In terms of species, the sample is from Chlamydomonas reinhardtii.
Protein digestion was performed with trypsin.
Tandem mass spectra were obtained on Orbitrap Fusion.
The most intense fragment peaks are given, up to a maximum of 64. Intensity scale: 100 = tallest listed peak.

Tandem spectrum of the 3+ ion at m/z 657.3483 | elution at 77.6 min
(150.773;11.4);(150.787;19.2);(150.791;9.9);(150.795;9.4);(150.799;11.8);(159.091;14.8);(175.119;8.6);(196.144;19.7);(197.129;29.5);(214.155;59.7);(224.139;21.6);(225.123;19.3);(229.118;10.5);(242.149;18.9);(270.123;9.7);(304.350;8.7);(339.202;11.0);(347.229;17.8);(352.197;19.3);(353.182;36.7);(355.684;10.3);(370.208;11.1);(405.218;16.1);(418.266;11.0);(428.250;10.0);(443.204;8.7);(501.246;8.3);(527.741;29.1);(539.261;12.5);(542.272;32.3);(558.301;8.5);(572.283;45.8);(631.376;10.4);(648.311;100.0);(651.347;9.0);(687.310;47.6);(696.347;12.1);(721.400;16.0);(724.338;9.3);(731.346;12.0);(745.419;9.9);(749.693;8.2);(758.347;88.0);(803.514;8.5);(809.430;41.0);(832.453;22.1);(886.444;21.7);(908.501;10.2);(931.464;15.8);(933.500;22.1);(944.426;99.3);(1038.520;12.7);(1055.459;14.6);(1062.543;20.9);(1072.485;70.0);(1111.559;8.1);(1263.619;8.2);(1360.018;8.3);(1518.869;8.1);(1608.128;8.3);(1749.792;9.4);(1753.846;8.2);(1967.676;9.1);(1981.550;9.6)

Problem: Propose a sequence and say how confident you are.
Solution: FSHAVPGLVETSNNVASLK
ID confidence: 0.99

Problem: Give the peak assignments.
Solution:
* 809.430 = b8
* 542.272 = b5
* 832.453 = y8
* 933.500 = y9
* 1062.543 = y10
* 347.229 = y3
* 405.218 = b8++
* 696.347 = b7
* 418.266 = y4
* 631.376 = y6
* 908.501 = b9
* 745.419 = y7
* 651.347 = parent-H2O+++
* 443.204 = b4
Another precursor seems to contribute: QIQWADAYYR (2+, m/z 657.32): y1 175.119, b2 242.149, b3 370.208, y3 501.246, y4 572.283, y5 687.310, y6 758.347, y7 944.426, y8 1072.485